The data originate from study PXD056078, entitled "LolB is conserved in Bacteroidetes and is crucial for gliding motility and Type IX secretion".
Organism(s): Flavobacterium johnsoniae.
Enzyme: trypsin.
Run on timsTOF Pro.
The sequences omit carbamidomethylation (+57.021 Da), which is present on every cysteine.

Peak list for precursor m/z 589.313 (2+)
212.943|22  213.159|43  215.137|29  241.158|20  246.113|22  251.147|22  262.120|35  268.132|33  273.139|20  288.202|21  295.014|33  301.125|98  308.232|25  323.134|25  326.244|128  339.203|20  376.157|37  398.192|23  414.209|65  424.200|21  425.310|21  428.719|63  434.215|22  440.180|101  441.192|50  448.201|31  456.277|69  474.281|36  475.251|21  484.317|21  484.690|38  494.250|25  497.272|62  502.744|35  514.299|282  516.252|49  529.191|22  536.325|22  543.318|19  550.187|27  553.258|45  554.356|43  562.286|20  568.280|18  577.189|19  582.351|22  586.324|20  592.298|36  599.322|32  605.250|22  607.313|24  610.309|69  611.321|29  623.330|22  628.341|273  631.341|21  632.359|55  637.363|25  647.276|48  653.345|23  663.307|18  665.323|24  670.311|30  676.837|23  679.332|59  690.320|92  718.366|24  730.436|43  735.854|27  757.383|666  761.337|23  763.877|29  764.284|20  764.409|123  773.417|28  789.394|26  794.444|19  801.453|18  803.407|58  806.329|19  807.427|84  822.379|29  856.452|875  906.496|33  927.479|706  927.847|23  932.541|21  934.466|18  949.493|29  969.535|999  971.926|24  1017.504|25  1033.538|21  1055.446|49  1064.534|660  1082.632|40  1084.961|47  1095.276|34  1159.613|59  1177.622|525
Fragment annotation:
764.41: y6
927.48: y7
1064.53: y8
251.15: b2
414.21: b3
690.32: b5
803.41: b6
516.25: b8^2
1177.62: p
440.18: internal YFE
553.26: internal YFEL
Likeliest peptide: IHYFELVEK, highly likely
Chemical formula: C57H84N12O15
Calculated mass: 1176.6179 Da
Share of listed intensity explained: 29%
Bond coverage: 6 of 8
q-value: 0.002
Precursor neutral mass: 1176.611 Da